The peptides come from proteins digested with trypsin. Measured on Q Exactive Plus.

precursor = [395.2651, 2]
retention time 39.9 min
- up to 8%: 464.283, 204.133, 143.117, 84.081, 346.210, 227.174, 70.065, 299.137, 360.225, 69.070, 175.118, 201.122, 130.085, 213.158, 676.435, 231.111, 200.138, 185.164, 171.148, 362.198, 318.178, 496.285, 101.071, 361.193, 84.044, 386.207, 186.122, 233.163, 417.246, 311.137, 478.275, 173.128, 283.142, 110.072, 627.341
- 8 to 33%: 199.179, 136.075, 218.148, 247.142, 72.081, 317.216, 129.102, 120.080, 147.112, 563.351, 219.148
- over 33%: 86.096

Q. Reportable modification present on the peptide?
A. No modification to report.

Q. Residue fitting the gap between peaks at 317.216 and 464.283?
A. That is a gap of 147.067, so it matches phenylalanine (F) (residue mass 147.068).

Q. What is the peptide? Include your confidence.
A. IIVFVAK (prob. 0.99)

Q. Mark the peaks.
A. 72.081 immonium V; 84.081 immonium K-NH3; 86.096 immonium L/I; 120.080 immonium F; 129.102 y1-H2O; 130.085 y1-NH3; 147.112 y1; 185.164 int. IV-CO; 199.179 a2; 200.138 y2-H2O; 201.122 y2-NH3; 213.158 int. IV; 218.148 y2; 219.148 int. VF-CO; 227.174 b2; 247.142 int. VF; 317.216 y3; 318.178 int. FVA; 346.210 int. VFV; 360.225 int. IVF; 417.246 int. VFVA; 464.283 y4; 563.351 y5; 676.435 y6

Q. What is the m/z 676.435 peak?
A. Peak at m/z 676.435, assigned y6: the last 6 residues (IVFVAK), charge 1+.